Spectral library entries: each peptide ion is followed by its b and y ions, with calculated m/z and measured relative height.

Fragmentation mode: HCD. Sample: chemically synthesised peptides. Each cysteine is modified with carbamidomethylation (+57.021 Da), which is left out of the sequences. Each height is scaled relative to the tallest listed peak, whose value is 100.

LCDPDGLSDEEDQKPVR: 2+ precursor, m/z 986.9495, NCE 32
175.1190 10 y1+
274.1220 16 b2+
371.2401 49 y3+
389.1489 23 b3+
486.2017 1 b4+
499.3351 10 y4+
601.2286 2 b5+
601.7860 4 y10++
627.3937 37 y5+
658.2501 10 b6+
686.8388 21 y12++
742.4206 12 y6+
744.3522 6 y13++
771.3342 13 b7+
792.8787 100 y14++
850.3921 17 y15++
858.3662 2 b8+
871.4632 12 y7+
930.4074 6 y16++
1000.5058 22 y8+
1115.5327 22 y9+
1202.5648 73 y10+
1315.6488 12 y11+
1346.5052 2 b12+
1372.6703 32 y12+
1487.6973 11 y13+
1584.7500 35 y14+
1699.7770 12 y15+

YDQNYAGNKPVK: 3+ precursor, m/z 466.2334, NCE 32
147.1128 56 y1+
246.1812 15 y2+
279.0975 22 b2+
321.7003 17 y6++
343.2340 100 y3+
357.2189 23 y7++
407.1561 14 b3+
438.7505 18 y8++
471.3289 18 y4+
495.7720 13 y9++
521.1990 22 b4+
617.3148 14 y11++
642.3933 100 y6+
713.4304 93 y7+
876.4938 27 y8+
990.5367 27 y9+

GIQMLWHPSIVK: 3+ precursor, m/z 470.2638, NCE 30
147.1128 28 y1+
171.1128 30 b2+
246.1812 16 y2+
272.1787 11 y5++
299.1714 13 b3+
340.7081 12 y6++
359.2653 2 y3+
433.7478 26 y7++
446.2973 7 y4+
490.2898 29 y8++
543.3501 100 y5+
555.8101 23 y9++
619.8394 5 y10++
680.4090 40 y6+
866.4883 31 y7+
979.5724 20 y8+
1110.6128 2 y9+

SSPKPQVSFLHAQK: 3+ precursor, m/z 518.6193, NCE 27
147.1128 6 y1+
175.0713 42 b2+
242.1373 4 y4++
275.1714 3 y2+
298.6794 4 y5++
313.1689 2 b6++
346.2085 8 y3+
362.7030 3 b7++
372.2136 4 y6++
406.2191 3 b8++
415.7296 10 y7++
465.2638 4 y8++
483.2674 18 y4+
497.2718 2 b5+
577.8195 73 y10++
596.3515 12 y5+
604.8248 3 b11++
625.3304 11 b6+
640.3433 3 b12++
641.8669 8 y11++
690.3933 100 y12++
704.3726 5 b13++
724.3988 4 b7+
733.9094 5 y13++
743.4199 13 y6+
811.4308 3 b8+
830.4519 17 y7+
929.5203 4 y8+
958.4993 3 b9+
1071.5834 1 b10+
1154.6317 13 y10+

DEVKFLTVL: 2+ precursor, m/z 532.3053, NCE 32
132.1019 100 y1+
231.1703 40 y2+
245.0768 58 b2+
332.2180 3 y3+
344.1452 20 b3+
472.2402 6 b4+
619.3086 31 b5+
720.4655 11 y6+
732.3926 28 b6+
819.5339 8 y7+
833.4404 45 b7+
932.5088 10 b8+

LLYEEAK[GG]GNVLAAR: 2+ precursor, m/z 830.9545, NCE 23
175.1190 16 y1+
227.1754 15 b2+
246.1561 22 y2+
317.1932 40 y3+
390.2387 12 b3+
430.2773 32 y4+
519.2813 15 b4+
529.3456 10 y5+
571.8174 7 y10++
636.3387 22 y11++
643.3886 8 y6+
648.3239 12 b5+
700.4100 95 y7+
717.8704 100 y12++
719.3610 18 b6+
942.5479 41 y8+
961.4989 51 b7+
1013.5851 41 y9+
1018.5204 5 b8+
1132.5634 4 b9+
1142.6277 37 y10+
1231.6317 19 b10+
1271.6703 24 y11+
1344.7158 19 b11+
1415.7529 12 b12+
1434.7335 10 y12+
1486.7900 10 b13+

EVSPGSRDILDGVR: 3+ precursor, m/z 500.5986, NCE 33
175.1190 11 y1+
229.1183 9 b2+
280.1635 1 y5++
331.2088 45 y3+
446.2358 22 y4+
472.2696 2 y8++
515.7856 7 y9++
544.2964 53 y10++
559.3198 12 y5+
592.8228 100 y11++
636.3387 93 y12++
672.4039 4 y6+
685.8730 4 y13++
713.3577 2 b7+
787.4308 2 y7+
941.4687 6 b9+